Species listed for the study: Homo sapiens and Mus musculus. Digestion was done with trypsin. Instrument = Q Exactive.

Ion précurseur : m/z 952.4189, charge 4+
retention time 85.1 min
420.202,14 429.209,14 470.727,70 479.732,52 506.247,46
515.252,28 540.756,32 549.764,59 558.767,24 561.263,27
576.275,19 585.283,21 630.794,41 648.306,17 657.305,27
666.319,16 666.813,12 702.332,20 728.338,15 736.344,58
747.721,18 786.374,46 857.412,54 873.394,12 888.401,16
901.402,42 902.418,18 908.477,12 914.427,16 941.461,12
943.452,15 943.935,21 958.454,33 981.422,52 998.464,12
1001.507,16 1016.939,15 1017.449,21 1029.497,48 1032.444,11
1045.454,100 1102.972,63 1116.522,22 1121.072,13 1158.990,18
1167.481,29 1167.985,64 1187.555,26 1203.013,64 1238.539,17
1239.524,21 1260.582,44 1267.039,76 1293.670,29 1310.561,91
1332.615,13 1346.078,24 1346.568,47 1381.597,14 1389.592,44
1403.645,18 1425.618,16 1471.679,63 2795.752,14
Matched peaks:
1260.582: y10
630.794: y10(2+)
1471.679: y12 +PN
736.344: y12(2+)
901.402: y15(2+) +GC[Carbamidomethyl]L
981.422: y16(2+) +C[Carbamidomethyl]
1016.939: y17(2+) +A
1045.454: y18(2+) +G
1102.972: y19(2+) +D
1167.481: y20(2+) +E
1203.013: y21(2+) +A
1238.539: y22(2+) +A
1267.039: y23(2+) +G
1310.561: y24(2+) +S
1346.078: y25(2+) +A
1389.592: y26(2+) +S
561.263: b5
786.374: b8 +PGA
857.412: b9 +A
429.209: b9(2+)
958.454: b10 +T
479.732: b10(2+)
1029.497: b11 +A
515.252: b11(2+)
1116.522: b12 +S
558.767: b12(2+)
1187.555: b13 +A
666.319: b15(2+) +SG
1158.990: y20-NH3(2+)
420.202: b9-H2O(2+)
470.727: b10-H2O(2+)
506.247: b11-H2O(2+)
549.764: b12-H2O(2+)
585.283: b13-H2O(2+)
657.305: b15-H2O(2+)
728.338: b17-H2O(2+)
914.427: b21-H2O(2+)
1001.507: a11
1017.449: y17(2+)+i
1167.985: y20(2+)+i
1346.568: y25(2+)+i
Assignment: SSERTPGAATASASGAAEDGAC[Carbamidomethyl]GC[Carbamidomethyl]LPNPGTFEEC[Carbamidomethyl]HRK
Assignment confidence: almost certain, 99%
Calculated mass: 3805.6479 Da | Precursor mass error: -0.4 ppm | Matched intensity: 81% | Bonds covered: 18 of 36 | Protein: Mitochondrial import receptor subunit TOM40 homolog (TOMM40, O96008) | Taxon: Homo sapiens | Precursor neutral mass: 3805.646 Da